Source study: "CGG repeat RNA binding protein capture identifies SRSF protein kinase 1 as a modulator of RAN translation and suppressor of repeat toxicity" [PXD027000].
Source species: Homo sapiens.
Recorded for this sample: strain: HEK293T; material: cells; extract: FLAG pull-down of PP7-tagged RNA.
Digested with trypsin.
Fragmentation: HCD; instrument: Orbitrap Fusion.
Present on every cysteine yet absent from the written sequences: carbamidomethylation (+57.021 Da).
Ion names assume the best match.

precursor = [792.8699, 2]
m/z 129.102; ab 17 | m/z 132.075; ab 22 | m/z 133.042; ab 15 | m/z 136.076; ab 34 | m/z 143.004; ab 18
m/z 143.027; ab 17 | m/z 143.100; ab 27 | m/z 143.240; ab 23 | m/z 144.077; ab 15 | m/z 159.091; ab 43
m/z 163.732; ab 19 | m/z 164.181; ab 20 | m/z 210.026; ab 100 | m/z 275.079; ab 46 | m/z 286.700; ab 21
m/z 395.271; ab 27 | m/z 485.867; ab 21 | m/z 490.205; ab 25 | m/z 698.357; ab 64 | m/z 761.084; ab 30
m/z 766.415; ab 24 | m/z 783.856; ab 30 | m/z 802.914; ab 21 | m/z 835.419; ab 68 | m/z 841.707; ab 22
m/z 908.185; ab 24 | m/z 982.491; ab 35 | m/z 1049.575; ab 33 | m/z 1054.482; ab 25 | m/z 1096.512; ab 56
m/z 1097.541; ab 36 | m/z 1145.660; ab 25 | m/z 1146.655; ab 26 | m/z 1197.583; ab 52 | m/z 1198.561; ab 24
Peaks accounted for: 395.271 is y3 +LTR[Label:13C(6)]; 698.357 is y6 +GMD; 835.419 is y7 +H; 982.491 is y8 +F; 1096.512 is y9 +N; 1197.583 is y10 +T; 275.079 is b2 +NC; 783.856 is precursor-H2O 2+; 133.042 is imm. C(cam)
Putative peptide: NCLTNFHGMDLTR[Label:13C(6)] (confident, 99%)
Formula: C59[13C]6H103N21O21S2
Calculated mass: 1583.7280 Da
Error: -1.7 ppm
Backbone bonds with an ion: 7 of 12
Observed mass: 1583.725 Da
Order taken from the database: N1-C2, G8-D10, L11-R13